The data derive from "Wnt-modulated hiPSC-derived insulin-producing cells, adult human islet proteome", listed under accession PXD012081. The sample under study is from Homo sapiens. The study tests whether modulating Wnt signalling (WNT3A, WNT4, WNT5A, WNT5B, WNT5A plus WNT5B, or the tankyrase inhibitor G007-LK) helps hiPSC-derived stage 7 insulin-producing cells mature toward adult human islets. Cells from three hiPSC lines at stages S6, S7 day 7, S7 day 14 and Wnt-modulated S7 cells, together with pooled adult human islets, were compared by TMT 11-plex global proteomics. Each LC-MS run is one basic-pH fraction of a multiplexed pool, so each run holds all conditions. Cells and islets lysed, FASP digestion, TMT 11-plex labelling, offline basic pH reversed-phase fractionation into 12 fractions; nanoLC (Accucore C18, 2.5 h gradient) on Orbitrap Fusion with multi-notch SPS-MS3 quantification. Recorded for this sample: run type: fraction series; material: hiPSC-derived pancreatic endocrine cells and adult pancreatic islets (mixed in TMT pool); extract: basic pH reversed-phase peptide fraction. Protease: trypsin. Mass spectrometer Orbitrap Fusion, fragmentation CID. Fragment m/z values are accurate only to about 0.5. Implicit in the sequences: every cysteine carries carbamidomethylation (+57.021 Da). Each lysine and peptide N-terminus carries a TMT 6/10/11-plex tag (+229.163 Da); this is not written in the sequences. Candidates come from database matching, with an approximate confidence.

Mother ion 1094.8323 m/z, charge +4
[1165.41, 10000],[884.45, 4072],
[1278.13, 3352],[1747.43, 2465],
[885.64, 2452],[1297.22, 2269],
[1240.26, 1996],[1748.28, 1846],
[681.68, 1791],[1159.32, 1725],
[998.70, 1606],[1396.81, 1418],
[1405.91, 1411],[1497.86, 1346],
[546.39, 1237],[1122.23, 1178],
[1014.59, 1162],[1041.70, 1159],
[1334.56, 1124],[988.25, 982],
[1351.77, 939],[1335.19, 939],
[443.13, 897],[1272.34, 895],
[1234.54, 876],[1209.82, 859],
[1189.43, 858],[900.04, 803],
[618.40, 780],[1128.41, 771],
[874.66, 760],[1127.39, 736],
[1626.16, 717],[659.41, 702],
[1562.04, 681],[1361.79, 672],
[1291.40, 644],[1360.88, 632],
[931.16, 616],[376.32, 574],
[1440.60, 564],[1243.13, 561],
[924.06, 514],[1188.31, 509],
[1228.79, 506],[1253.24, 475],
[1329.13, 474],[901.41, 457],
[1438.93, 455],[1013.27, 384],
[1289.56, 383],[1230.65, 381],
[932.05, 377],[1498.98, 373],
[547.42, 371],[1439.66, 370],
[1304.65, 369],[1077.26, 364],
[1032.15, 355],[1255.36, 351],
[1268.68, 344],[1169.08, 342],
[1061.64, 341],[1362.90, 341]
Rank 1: RKPPVPLDWAEVQSQGEETNASDQQNEPQLGLK [99%]
Mods: only the fixed ones
Molecular formula: C182[13C]12H310N49[15N]3O62
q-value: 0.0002
Species: Homo sapiens
Interpreted peaks:
y1 376.32
y3 546.39
y4 659.41
y6 884.45
y6^2 443.13
b8 1361.79
b8^2 681.68
b11^2 874.66
b12^2 924.06
b13^2 988.25
b18^2 1253.24
b20^2 1360.88
b22^2 1439.66
b23^3 998.70
b26^3 1122.23
b27^3 1165.41
b29^3 1240.26
b30^3 1278.13
b32^3 1334.56
b7-18 1228.79
b20-18^2 1351.77
y3 isotope 547.42
y6 isotope 885.64
b8 isotope 1362.90